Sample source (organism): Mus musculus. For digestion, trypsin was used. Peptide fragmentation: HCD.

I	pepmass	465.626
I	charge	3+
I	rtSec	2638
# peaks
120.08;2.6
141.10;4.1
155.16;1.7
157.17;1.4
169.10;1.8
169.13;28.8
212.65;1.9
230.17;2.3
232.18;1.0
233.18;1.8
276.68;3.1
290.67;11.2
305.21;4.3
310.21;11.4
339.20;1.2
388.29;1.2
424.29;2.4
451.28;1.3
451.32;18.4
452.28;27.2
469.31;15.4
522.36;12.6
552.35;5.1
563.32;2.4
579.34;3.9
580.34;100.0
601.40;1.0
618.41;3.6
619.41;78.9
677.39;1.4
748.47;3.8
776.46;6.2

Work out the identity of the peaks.
120.08: immonium F
141.10: internal PA-28
169.10: internal PA
305.21: tag ion
310.21: y3^2+
424.29: a1
451.32: y1
452.28: b1
522.36: y2
552.35: a2
563.32: b2-17
580.34: b2
601.40: y3-18
619.41: y3
677.39: b3
748.47: a4
776.46: b4

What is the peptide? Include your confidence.
(tmtpro)-FQPVPAK(tmtpro) (99%)